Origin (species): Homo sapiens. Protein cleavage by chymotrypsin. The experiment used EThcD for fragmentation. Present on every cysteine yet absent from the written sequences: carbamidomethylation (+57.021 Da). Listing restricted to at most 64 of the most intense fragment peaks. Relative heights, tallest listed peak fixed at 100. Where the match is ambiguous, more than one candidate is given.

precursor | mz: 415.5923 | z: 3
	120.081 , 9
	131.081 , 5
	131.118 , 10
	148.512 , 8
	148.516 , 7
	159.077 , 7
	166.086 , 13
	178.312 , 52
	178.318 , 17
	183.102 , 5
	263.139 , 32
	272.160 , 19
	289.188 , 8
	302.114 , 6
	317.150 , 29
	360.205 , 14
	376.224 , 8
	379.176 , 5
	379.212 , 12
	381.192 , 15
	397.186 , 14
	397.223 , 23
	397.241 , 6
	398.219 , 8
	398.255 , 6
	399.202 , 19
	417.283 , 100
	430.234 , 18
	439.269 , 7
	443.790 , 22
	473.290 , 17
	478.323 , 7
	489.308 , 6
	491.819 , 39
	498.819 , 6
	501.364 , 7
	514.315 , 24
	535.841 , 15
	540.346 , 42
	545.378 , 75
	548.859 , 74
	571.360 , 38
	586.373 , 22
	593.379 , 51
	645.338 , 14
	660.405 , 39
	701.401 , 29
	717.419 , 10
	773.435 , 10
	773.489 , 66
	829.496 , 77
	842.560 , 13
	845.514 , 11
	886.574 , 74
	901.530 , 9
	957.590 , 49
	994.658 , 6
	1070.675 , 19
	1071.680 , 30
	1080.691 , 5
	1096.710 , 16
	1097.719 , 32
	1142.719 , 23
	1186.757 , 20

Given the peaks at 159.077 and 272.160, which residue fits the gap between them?
The residue mass of leucine or isoleucine (L/I) is 113.084, which matches the gap of 113.083.

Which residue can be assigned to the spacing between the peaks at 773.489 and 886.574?
Subtraction gives 113.085, which matches the residue mass of leucine or isoleucine (L/I) (113.084).

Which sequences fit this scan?
SALKKDILLPF
Est. probability: 99%

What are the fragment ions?
120.08 immonium F; 131.08 a2; 159.08 b2; 166.09 y1; 263.14 y2; 272.16 b3; 289.19 c3; 360.21 z3; 376.22 y3; 417.28 c4; 443.79 c8++; 473.29 z4; 489.31 y4; 491.82 b9++; 535.84 z9++; 540.35 b10++; 545.38 c5; 548.86 c10++; 571.36 z10++; 586.37 z5; 660.41 c6; 701.40 z6; 717.42 y6; 773.49 c7; 829.50 z7; 845.51 y7; 886.57 c8; 957.59 z8; 1070.68 z9; 1071.68 z9+H; 1096.71 c10; 1142.72 z10+H

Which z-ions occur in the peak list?
z3, z4, z5, z6, z7, z8, z9 and z10.

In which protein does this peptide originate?
Carboxypeptidase M (CPM, P14384), residues 386 to 396.

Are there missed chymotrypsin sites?
The sequence shows 2: after L3 and L8.

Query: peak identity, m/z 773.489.
m/z 773.489 is assigned as c7, that is, the first 7 residues (SALKKDI), charge 1+.